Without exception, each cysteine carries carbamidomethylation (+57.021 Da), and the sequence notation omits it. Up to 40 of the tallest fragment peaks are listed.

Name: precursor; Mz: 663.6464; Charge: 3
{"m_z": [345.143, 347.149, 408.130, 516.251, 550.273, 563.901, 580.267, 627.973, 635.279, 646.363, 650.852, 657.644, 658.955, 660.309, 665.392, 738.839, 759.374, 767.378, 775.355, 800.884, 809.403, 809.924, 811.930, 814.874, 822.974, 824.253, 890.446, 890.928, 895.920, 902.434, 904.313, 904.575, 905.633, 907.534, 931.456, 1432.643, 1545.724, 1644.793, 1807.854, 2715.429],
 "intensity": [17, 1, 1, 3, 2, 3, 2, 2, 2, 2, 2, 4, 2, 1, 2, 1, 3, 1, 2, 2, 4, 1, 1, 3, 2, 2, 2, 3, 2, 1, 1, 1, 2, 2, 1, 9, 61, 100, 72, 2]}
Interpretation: NAAWHK(hib)HGWEELVYY, 0.90
Modifications: hydroxyisobutyrylation on K6
Chemical formula: C95H125N23O25
Explained intensity: 82%
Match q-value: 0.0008
Species: Mus musculus
Observed mass: 1987.917 Da
Termini: one end was not made by the enzyme
Order not shown by the fragments: N1-A2, A3-H5, K6-H7, G8-E11
Peak labels: 1644.793 [b(13)], 1807.854 [b(14)], 1545.724 [b(12)], 345.143 [y(2)], 1432.643 [b(11)], 657.644 [prec-H2O+++], 895.920 [b(14)-NH3++], 580.267 [b(5)], 931.456 [b(7)], 902.434 [y(13)++]

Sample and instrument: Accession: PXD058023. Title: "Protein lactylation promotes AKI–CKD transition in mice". The sample material stems from Mus musculus. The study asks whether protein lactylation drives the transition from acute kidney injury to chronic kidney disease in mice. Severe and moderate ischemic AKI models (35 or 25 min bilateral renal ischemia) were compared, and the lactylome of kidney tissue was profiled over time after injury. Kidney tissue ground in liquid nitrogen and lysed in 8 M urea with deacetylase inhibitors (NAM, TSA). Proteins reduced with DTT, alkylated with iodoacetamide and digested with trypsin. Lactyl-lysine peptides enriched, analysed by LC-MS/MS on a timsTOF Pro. Recorded for this sample: material: kidney. Proteolysis was carried out with trypsin. Instrument used: timsTOF Pro. Note that fragments of known charge are reported as if singly charged.